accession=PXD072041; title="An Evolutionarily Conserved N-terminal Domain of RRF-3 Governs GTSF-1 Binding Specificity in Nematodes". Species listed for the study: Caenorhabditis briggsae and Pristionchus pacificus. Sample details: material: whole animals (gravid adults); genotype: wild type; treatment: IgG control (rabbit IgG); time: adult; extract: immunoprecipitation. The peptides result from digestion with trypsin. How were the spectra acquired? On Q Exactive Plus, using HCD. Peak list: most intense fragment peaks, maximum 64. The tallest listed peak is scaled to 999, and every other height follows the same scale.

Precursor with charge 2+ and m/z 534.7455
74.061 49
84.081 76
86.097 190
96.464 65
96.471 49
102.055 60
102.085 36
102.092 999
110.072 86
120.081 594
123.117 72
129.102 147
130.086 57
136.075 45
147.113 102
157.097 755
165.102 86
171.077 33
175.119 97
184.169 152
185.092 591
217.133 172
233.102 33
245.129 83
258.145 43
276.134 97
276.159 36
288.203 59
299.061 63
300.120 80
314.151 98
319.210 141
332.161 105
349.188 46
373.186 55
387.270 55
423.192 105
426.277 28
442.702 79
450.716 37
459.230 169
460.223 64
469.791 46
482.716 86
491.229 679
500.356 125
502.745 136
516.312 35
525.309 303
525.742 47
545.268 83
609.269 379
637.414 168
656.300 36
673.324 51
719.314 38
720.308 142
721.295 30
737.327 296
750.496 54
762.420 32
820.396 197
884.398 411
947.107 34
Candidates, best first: {"SPFQWM(+15.99)EK": 0.99}
Mods: oxidation on M6 | Calculated mass: 1067.4746 Da | Precursor mass error: +1.7 ppm | Share of listed intensity explained: 62% | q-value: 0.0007
Assignments:
- a2, 157.10
- y7++, 491.23
- Imm-F, 120.08
- b2, 185.09
- y6, 884.40
- y4, 609.27
- y5, 737.33
- y6-CH4SO, 820.40
- internal PF-CO, 217.13
- y7-CH4SO++, 459.23
- y1-H2O, 129.10
- y5-NH3, 720.31
- prec-CH4SO++, 502.75
- b3, 332.16
- y3, 423.19
- y1, 147.11
- b3-H2O, 314.15
- internal FQ, 276.13
- y7-NH3++, 482.72
- internal PF, 245.13
- y6++, 442.70
- Imm-K-NH3, 84.08
- b4, 460.22
- Imm-E, 102.06
- y1-NH3, 130.09
- internal PFQ, 373.19
- prec-H2O++, 525.74
- y2-H2O, 258.15
- y5-H2O, 719.31